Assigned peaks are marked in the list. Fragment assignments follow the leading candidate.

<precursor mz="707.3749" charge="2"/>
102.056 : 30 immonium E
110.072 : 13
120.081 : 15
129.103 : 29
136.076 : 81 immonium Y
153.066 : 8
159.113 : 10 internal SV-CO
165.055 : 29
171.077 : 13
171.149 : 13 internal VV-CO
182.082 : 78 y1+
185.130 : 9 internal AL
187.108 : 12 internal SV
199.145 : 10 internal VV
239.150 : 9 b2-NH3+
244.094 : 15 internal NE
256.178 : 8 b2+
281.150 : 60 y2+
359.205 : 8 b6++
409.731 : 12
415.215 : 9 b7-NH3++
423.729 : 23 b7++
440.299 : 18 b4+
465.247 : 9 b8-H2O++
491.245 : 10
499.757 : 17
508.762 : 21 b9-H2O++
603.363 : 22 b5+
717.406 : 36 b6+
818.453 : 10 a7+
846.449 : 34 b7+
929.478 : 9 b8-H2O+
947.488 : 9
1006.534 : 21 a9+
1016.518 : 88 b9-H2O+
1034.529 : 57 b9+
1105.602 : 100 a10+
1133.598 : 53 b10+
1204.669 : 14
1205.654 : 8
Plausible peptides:
  VRALYNETSVVY: confident
Formula: C64H100N16O20; Theoretical neutral mass: 1412.7300 Da; Precursor error: +3.7 ppm; Explained intensity: 83%; Protein's organism: Nitrospira moscoviensis; Observed mass: 1412.735 Da

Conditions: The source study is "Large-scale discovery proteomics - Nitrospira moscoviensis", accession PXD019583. The sample derives from Nitrospira moscoviensis. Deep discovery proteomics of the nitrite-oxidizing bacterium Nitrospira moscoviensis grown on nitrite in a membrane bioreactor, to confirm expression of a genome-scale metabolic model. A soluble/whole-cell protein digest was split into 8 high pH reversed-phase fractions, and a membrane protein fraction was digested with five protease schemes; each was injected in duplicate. Soluble proteins: bead/sonication lysis, TCA precipitation, urea, DTT/IAM, trypsin, high pH RP fractionation (8 fractions). Membranes: French press, ultracentrifugation, DDM solubilisation, LysC/trypsin/chymotrypsin digests, Oasis HLB. Nano-LC DDA on Q Exactive Plus, duplicate injections. The sample: strain: M-1; genome: NZ_CP011801.1; material: cells; medium: NOB mineral salts medium with nitrite; setting: membrane bioreactor, steady state; extract: membrane protein fraction (DDM solubilised). Digest: chymotrypsin.